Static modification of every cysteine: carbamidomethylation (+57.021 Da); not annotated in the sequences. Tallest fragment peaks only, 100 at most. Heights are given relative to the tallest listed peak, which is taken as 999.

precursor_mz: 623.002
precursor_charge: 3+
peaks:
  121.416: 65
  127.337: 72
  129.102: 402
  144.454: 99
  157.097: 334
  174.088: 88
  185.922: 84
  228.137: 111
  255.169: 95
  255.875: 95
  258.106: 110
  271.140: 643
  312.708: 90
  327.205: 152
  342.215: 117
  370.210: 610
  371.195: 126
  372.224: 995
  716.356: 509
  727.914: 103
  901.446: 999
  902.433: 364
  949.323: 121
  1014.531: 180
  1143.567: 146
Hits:
#1 [Carbamyl]-LNVLLQEIGQSQEPGAK, probability 0.80
Precursor neutral mass: 1865.984 Da
Fragment ions:
129.102 → a1
157.097 → b1
271.140 → b2
327.205 → NVL internal
342.215 → a3
370.210 → b3
371.195 → LQE internal
372.224 → y4
716.356 → y7
901.446 → y9
1014.531 → y10
1143.567 → y11

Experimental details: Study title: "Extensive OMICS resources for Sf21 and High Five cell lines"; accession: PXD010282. Species listed for the study: Spodoptera frugiperda and Trichoplusia ni. Sample conditions: strain: High Five; material: cells; extract: tryptic peptides, high pH reversed-phase prefractionated; method: MaxQuant Andromeda peak list, HCD FTMS. Protein digestion was performed with trypsin. Note that fragments of known charge are reported as if singly charged.